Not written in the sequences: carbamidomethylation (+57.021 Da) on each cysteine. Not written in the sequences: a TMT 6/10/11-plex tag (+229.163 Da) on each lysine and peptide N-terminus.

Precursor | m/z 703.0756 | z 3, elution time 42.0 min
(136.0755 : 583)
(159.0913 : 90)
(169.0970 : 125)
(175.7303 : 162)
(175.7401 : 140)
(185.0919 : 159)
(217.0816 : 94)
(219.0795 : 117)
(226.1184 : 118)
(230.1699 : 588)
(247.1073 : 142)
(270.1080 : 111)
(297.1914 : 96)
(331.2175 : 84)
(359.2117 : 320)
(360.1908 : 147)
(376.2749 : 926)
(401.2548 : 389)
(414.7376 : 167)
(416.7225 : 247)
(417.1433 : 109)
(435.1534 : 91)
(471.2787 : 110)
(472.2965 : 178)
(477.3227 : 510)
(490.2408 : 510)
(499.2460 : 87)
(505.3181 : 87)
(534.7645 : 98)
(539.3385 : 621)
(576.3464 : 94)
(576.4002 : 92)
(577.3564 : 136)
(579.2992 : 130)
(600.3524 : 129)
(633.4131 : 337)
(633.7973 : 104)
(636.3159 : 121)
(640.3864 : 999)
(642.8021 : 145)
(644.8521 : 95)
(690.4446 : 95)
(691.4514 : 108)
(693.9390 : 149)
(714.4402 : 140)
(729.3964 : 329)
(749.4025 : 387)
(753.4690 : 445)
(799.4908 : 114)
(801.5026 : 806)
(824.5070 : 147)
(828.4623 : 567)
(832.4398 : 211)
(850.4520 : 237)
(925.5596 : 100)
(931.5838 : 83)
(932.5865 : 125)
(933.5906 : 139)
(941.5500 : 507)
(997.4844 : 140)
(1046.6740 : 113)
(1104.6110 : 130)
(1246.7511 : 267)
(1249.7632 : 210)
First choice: IEQEVLYTTPAGVTK
Match confidence: high, 98%
Also possible: n/a
Modified residues: only the fixed ones; Calculated monoisotopic mass: 2106.1978 Da; Precursor error: +3.4 ppm; Share of listed intensity explained: 41%; Measured neutral mass: 2106.205 Da
Peaks accounted for:
136.0755,Imm-Y
169.0970,PA internal
226.1184,PAG internal
230.1699,whole tag
376.2749,y1
401.2548,y6++
472.2965,b2
477.3227,y2
600.3524,b3
633.4131,y4
729.3964,b4
801.5026,y6
828.4623,b5
941.5500,b6
1104.6110,b7
Likely also present: YADGLTM[+15.9949]ADTAITYK [z=3] - y2 539.3385, b3 579.2992, b4 636.3159, y3 640.3864, b5 749.4025, y4 753.4690, y5 824.5070, b6 850.4520, y6 925.5596, b7 997.4844

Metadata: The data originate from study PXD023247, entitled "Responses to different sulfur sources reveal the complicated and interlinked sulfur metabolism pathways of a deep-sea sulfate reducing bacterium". Species of origin: Oceanidesulfovibrio marinus. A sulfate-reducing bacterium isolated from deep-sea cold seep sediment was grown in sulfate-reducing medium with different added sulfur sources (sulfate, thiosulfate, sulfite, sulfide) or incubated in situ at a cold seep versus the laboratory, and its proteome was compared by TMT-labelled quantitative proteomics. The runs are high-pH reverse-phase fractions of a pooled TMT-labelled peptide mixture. The sample: run type: fraction series; strain: CS1; material: cells. Protease for the digest: trypsin. The fragmentation method was HCD, and the measurements were made on Q Exactive Plus.